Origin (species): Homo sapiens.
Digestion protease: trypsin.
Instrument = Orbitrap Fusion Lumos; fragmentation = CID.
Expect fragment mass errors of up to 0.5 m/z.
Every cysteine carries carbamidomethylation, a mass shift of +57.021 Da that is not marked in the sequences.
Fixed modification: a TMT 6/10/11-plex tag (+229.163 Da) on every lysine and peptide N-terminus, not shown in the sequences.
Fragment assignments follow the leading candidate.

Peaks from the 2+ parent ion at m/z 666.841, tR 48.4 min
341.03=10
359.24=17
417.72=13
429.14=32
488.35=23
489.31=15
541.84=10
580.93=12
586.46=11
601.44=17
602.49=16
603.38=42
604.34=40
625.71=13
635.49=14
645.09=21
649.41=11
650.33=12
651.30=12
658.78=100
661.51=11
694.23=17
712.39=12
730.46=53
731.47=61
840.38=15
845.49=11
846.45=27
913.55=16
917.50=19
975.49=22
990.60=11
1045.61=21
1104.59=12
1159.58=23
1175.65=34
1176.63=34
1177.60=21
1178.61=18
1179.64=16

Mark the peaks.
359.24 b1, 488.35 b2, 601.44 b3, 603.38 y4, 658.78 precursor-NH3^2+, 712.39 b4-H2O, 730.46 b4, 845.49 y6

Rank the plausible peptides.
* EELEWQNR (confidence 95%)

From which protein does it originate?
E3 ubiquitin-protein ligase LRSAM1 (LRSAM1, Q6UWE0), residues 245 to 252.

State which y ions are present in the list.
y4 and y6.

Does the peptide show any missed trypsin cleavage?
The peptide contains none.